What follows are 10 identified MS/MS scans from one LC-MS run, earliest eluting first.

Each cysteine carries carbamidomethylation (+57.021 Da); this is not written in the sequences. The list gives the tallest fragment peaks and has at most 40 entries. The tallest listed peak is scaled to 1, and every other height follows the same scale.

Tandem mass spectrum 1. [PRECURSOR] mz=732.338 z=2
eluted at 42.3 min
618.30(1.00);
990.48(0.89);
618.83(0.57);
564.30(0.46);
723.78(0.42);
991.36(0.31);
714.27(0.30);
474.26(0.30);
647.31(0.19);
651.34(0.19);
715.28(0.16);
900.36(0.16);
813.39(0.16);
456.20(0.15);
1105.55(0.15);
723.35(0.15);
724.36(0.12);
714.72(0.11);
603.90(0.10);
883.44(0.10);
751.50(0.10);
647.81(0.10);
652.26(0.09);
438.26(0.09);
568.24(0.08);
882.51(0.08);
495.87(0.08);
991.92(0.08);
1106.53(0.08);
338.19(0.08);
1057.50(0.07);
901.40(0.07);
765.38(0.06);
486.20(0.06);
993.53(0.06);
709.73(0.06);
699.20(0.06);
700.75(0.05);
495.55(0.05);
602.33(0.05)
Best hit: GLSTDPQNSPEYR
How sure: high, 99%
Mods: none; Bonds covered: 8 of 12; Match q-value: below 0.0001; Protein: Xanthine dehydrogenase (AB1Y20_008091, A0AB34ITR4); Residues: 609-621; Taxon: Prymnesium parvum; Measured neutral mass: 1462.661 Da; Order not shown by the fragments: G1-L2, P6-Q7, P10-E11, Y12-R13
What each peak is:
* 338.19 = y2
* 438.26 = y7-H2O^2
* 456.20 = b5-H2O
* 474.26 = b5
* 495.87 = y8^2
* 564.30 = y4
* 603.90 = y10^2
* 647.31 = y11^2
* 651.34 = y5
* 652.26 = y5+i
* 699.20 = b7
* 723.78 = prec-H2O^2
* 765.38 = y6
* 813.39 = b8
* 882.51 = b9-H2O
* 883.44 = b9-NH3
* 900.36 = b9
* 901.40 = b9+i
* 990.48 = y8
* 991.36 = y8+i
* 1105.55 = y9
* 1106.53 = y9+i

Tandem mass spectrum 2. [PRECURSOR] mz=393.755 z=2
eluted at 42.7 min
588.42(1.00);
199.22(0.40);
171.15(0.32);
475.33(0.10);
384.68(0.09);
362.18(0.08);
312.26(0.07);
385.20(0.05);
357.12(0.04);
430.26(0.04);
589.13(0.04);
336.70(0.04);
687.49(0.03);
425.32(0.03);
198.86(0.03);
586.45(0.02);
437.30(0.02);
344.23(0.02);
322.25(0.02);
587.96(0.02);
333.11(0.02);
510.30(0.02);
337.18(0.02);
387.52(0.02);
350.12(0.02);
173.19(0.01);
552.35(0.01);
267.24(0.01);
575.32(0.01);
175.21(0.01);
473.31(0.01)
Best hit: VVLLGGTK
How sure: high, 99%
Mods: none; Bonds covered: 4 of 7; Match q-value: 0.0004; Protein: K Homology domain-containing protein (AB1Y20_014588, A0AB34IB10); Residues: 147-154; Taxon: Prymnesium parvum; Measured neutral mass: 785.495 Da; Order not shown by the fragments: G5-K8
What each peak is:
* 171.15 = a2
* 199.22 = b2
* 312.26 = b3
* 362.18 = y4
* 384.68 = prec-H2O^2
* 425.32 = b4
* 475.33 = y5
* 588.42 = y6
* 687.49 = y7

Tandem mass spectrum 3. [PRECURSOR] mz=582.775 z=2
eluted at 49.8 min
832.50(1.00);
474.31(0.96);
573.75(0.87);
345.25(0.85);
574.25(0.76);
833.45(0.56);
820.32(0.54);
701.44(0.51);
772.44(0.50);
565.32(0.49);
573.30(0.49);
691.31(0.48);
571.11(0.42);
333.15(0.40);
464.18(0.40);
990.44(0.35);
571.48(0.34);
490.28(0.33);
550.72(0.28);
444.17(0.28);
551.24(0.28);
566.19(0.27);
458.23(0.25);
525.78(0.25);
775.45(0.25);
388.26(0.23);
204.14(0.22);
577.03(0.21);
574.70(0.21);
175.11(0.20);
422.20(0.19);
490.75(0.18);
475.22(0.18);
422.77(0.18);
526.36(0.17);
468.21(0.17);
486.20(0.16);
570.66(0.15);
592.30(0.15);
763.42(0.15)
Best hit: GGAM(+15.99)MQVEGLR
How sure: high, 99%
Mods: oxidation on M4; Bonds covered: 8 of 10; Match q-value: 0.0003; Protein: S1 motif domain-containing protein (AB1Y20_011574, A0AB34IJT1); Residues: 203-213; Taxon: Prymnesium parvum; Measured neutral mass: 1163.535 Da; Order not shown by the fragments: G9-L10
What each peak is:
* 175.11 = y1
* 333.15 = b4
* 345.25 = y3
* 464.18 = b5
* 474.31 = y4
* 475.22 = y4+i
* 490.28 = y8^2
* 525.78 = y9^2
* 573.30 = y5
* 573.75 = prec-H2O^2
* 592.30 = b6
* 691.31 = b7
* 701.44 = y6
* 820.32 = b8
* 832.50 = y7
* 833.45 = y7+i
* 990.44 = b10

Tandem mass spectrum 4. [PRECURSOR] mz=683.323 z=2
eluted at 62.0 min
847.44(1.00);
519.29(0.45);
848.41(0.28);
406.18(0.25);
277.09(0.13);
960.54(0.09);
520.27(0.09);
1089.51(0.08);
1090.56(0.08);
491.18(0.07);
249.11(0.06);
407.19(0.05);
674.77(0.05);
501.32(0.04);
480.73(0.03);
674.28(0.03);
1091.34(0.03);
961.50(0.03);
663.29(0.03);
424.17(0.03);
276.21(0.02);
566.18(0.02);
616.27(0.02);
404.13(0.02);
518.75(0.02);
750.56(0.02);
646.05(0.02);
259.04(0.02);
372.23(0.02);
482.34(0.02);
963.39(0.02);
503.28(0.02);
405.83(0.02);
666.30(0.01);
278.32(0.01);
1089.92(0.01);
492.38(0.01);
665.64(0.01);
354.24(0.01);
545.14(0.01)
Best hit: FEELPSCVQTR
How sure: high, 99%
Mods: only the fixed ones; Bonds covered: 8 of 10; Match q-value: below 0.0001; Protein: U-box domain-containing protein (AB1Y20_011561, A0AB34IGV7); Residues: 800-810; Taxon: Prymnesium parvum; Measured neutral mass: 1364.631 Da; Order not shown by the fragments: F1-E2, T10-R11
What each peak is:
* 249.11 = a2
* 276.21 = y2
* 277.09 = b2
* 404.13 = y3
* 406.18 = b3
* 407.19 = b3+i
* 424.17 = y7^2
* 480.73 = y8^2
* 491.18 = a4
* 501.32 = b4-H2O
* 503.28 = y4
* 519.29 = b4
* 520.27 = b4+i
* 616.27 = b5
* 663.29 = y5
* 674.28 = prec-H2O^2
* 847.44 = y7
* 848.41 = y7+i
* 960.54 = y8
* 961.50 = y8+i
* 1089.51 = y9

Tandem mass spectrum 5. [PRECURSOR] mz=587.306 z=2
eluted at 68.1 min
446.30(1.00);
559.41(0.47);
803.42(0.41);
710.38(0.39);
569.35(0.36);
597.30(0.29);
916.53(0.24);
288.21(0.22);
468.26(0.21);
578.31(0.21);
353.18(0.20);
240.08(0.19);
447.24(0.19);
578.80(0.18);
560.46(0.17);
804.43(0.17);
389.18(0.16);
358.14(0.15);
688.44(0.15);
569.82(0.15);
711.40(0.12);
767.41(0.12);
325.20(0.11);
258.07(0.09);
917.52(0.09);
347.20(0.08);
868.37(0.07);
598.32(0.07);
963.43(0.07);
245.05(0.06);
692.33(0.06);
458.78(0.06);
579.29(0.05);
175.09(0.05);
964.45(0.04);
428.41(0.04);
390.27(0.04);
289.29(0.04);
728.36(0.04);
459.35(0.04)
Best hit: EQIDELGTLR
How sure: high, 99%
Mods: none; Bonds covered: 8 of 9; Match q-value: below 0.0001; Protein: Chorismate synthase (AB1Y20_021024, A0AB34JKC2); Residues: 182-191; Taxon: Prymnesium parvum; Measured neutral mass: 1172.597 Da; Order not shown by the fragments: E1-Q2
What each peak is:
* 175.09 = y1
* 240.08 = b2-H2O
* 258.07 = b2
* 288.21 = y2
* 353.18 = b3-H2O
* 389.18 = y3
* 390.27 = y3+i
* 428.41 = y4-H2O
* 446.30 = y4
* 447.24 = y4+i
* 458.78 = y8^2
* 468.26 = b4-H2O
* 559.41 = y5
* 560.46 = y5+i
* 578.31 = prec-H2O^2
* 597.30 = b5-H2O
* 688.44 = y6
* 710.38 = b6-H2O
* 711.40 = b6-H2O+i
* 728.36 = b6
* 767.41 = b7-H2O
* 803.42 = y7
* 804.43 = y7+i
* 868.37 = b8-H2O
* 916.53 = y8
* 917.52 = y8+i

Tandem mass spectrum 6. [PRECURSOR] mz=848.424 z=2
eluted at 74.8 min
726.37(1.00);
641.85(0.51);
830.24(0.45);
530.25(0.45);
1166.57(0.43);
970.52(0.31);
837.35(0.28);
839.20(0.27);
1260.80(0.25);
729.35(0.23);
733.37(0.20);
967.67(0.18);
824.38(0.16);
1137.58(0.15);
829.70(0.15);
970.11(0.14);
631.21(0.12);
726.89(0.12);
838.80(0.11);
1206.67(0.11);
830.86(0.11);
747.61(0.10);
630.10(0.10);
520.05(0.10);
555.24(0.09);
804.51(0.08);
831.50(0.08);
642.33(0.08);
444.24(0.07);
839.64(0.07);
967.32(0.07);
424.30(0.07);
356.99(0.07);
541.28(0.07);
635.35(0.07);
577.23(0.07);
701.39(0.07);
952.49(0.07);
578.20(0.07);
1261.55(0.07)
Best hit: ADDSAVAVLQPVPEER
How sure: fairly high, 90%
Mods: none; Bonds covered: 4 of 15; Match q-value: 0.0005; Protein: Carbohydrate kinase FGGY C-terminal domain-containing protein (AB1Y20_004797, A0AB34IXG6); Residues: 372-387; Taxon: Prymnesium parvum; Measured neutral mass: 1694.833 Da; Order not shown by the fragments: A1-V6, A7-V8, L9-Q10, P11-V12, P13-R16
What each peak is:
* 530.25 = y4
* 541.28 = b6-H2O
* 701.39 = a8
* 726.37 = y6
* 729.35 = b8
* 824.38 = b9-H2O
* 837.35 = y7-NH3
* 839.20 = prec-H2O^2
* 952.49 = b10-H2O
* 967.67 = y8
* 970.52 = b10
* 1137.58 = y10
* 1166.57 = b12

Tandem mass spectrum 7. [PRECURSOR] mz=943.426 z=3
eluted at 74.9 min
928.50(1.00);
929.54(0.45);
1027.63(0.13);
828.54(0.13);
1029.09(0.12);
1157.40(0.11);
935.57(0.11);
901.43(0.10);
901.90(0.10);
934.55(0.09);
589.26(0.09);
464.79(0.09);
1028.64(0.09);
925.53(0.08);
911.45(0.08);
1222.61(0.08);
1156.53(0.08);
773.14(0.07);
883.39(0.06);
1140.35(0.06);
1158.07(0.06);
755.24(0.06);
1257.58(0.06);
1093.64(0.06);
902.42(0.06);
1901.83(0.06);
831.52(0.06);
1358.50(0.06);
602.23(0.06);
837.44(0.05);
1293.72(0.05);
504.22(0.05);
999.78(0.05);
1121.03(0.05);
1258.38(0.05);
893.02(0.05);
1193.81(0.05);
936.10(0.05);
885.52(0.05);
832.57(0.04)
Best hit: GGEAAEEEGEGGERGEGAEVPELTLAER
How sure: fairly high, 90%
Mods: none; Bonds covered: 10 of 27; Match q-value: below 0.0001; Protein: Arf-GAP domain-containing protein (AB1Y20_005368, A0AB34J429); Residues: 212-239; Taxon: Prymnesium parvum; Measured neutral mass: 2827.256 Da; Order not shown by the fragments: G1-A4, A5-E6, G9-E10, G11-R14, G15-A18, E22-L23, T24-R28
What each peak is:
* 464.79 = y8^2
* 589.26 = y5
* 755.24 = b8-H2O
* 773.14 = b8
* 831.52 = y7
* 901.43 = b19^2
* 911.45 = y8-NH3
* 928.50 = y8
* 929.54 = y8+i
* 935.57 = y18^2
* 1027.63 = y9
* 1156.53 = y10
* 1157.40 = y22^2
* 1257.58 = y24^2
* 1358.50 = b14

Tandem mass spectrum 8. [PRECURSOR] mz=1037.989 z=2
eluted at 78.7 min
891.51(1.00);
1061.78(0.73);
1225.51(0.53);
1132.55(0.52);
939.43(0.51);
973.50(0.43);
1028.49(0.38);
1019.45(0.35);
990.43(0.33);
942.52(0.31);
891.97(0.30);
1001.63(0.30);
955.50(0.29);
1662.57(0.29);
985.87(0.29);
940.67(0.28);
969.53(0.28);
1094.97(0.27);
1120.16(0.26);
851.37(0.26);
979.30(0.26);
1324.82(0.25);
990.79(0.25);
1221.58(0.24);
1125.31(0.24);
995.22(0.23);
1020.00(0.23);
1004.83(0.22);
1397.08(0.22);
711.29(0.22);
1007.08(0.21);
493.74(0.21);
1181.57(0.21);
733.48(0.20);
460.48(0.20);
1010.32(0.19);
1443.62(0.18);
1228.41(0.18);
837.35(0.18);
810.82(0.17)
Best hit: GQNINDDDAAAVGTTMQVVR
How sure: fairly high, 90%
Mods: none; Bonds covered: 7 of 19; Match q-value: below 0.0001; Protein: Protein kinase domain-containing protein (AB1Y20_014837, A0AB34JYM4); Residues: 79-98; Taxon: Prymnesium parvum; Measured neutral mass: 2073.963 Da; Order not shown by the fragments: G1-I4, N5-A9, G13-T14, M16-R20
What each peak is:
* 733.48 = y6
* 891.51 = y8
* 973.50 = y9-NH3
* 990.43 = y9
* 1061.78 = y10
* 1132.55 = y11
* 1443.62 = b15
* 1662.57 = y16

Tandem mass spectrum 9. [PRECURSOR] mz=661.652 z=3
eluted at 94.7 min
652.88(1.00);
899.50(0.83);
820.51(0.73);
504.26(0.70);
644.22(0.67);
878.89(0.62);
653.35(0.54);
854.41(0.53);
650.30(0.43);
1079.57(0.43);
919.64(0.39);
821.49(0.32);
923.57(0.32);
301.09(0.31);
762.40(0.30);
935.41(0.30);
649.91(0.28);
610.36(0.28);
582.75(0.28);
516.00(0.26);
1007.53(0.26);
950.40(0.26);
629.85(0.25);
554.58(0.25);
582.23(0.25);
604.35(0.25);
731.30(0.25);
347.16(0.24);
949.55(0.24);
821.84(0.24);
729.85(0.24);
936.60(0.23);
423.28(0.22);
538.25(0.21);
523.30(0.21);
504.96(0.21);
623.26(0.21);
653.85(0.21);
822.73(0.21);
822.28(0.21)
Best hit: DTM(+15.99)GDKVWVDPLSGTAFK
How sure: fairly high, 90%
Mods: oxidation on M3; Bonds covered: 5 of 17; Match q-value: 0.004; Protein: Uncharacterized protein (AB1Y20_011128, A0AB34IKY5); Residues: 445-462; Taxon: Prymnesium parvum; Measured neutral mass: 1981.934 Da; Order not shown by the fragments: D1-W8, P11-L12, G14-K18
What each peak is:
* 347.16 = y3-H2O or b3-NH3
* 523.30 = y5
* 582.75 = b10^2
* 610.36 = y6
* 731.30 = b13^2
* 820.51 = y8
* 821.49 = y8+i
* 935.41 = y9
* 936.60 = y9+i
* 949.55 = b8

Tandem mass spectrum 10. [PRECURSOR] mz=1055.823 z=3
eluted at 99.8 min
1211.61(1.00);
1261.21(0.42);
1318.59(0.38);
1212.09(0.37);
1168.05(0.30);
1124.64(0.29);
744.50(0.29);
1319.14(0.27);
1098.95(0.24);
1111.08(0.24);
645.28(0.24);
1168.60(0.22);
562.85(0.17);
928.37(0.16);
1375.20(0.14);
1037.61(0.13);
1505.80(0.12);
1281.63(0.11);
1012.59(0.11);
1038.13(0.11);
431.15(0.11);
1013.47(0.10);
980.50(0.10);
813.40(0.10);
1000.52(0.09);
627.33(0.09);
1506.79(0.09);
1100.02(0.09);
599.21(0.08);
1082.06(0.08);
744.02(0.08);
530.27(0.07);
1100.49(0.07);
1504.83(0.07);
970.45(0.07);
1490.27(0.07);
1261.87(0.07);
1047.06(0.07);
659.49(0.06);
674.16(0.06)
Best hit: VSDDLDVSNFDGEFTSEAIPVGPDKDAPTK
How sure: fairly high, 90%
Mods: none; Bonds covered: 10 of 29; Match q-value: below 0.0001; Protein: non-specific serine/threonine protein kinase (AB1Y20_013329, A0AB34IN07); Residues: 482-511; Taxon: Prymnesium parvum; Measured neutral mass: 3164.447 Da; Order not shown by the fragments: V1-S2, D11-I19, P20-D24, K25-K30
What each peak is:
* 530.27 = b5
* 562.85 = y11^2
* 627.33 = b6-H2O
* 645.28 = b6
* 659.49 = y6
* 744.50 = b7
* 813.40 = y16^2 or b8-H2O
* 928.37 = y9 or b9-NH3
* 1012.59 = b19-H2O^2
* 1037.61 = y20^2
* 1111.08 = y21^2
* 1124.64 = y11
* 1168.05 = y22^2
* 1211.61 = y23^2
* 1261.21 = y24^2
* 1318.59 = y25^2 or b25^2
* 1375.20 = y26^2
* 1490.27 = y28^2

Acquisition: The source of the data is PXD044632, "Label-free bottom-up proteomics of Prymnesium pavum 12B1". The sample was obtained from Prymnesium parvum. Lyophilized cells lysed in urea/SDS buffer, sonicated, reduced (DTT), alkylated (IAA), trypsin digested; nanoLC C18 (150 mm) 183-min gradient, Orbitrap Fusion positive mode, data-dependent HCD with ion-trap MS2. Sample details: strain: 12B1; material: lyophilized cell pellet; extract: tryptic peptides (urea/SDS lysate). The proteins had been digested by trypsin. Mass spectrometer: Orbitrap Fusion. Fragmentation method: CID. MS2 resolution: low (0.5 m/z tolerance).